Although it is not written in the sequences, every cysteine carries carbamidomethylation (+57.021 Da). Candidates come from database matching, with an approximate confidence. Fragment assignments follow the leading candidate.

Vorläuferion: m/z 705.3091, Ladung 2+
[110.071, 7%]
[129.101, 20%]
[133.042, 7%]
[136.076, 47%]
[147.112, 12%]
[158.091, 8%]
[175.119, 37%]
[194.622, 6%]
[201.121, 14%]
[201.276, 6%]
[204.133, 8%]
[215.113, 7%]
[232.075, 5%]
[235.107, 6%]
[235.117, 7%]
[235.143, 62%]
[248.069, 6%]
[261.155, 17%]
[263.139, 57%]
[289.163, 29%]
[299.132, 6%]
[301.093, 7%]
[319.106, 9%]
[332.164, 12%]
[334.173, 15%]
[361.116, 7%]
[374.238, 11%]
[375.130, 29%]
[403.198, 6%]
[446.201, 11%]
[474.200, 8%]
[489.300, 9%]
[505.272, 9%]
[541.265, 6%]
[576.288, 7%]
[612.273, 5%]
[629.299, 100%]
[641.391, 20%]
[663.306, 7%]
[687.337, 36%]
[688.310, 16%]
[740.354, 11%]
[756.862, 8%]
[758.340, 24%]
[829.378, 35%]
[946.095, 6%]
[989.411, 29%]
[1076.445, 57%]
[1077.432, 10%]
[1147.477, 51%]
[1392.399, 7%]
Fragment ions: y1 +R at 175.119, y3 +GG at 289.163, y6 +PQD at 629.299, y7 +E at 758.340, y8 +A at 829.378, y9 +C at 989.411, y10 +S at 1076.445, y11 +A at 1147.477, b2 +VY at 263.139, b3 +A at 334.173, y1-17 at 158.091, y2-17 at 215.113, y6-17 at 612.273, b4-18 at 403.198, a2 at 235.143, internal-CA at 232.075, internal-YA at 235.107, internal-SC at 248.069, internal-ASC-18 at 301.093, internal-ASC at 319.106, internal-CAE at 361.116, C(cam) immonium at 133.042, Y immonium at 136.076
Proposed peptides: {"VYASCAEPQDGGR": "99%"}
Calculated mass: 1408.6041 Da
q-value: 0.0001
Source protein: Guanine nucleotide-binding protein subunit alpha-15 (Gna15, P30678)
Protein positions: 319-331
Species: Mus musculus
Precursor neutral mass: 1408.604 Da

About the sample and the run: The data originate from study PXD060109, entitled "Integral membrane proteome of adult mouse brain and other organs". Organism(s): Mus musculus. Sample details: genotype: wild type; material: spleen; extract: integral membrane fraction (carbonate-extracted); time: adult. Protein digestion was performed with trypsin.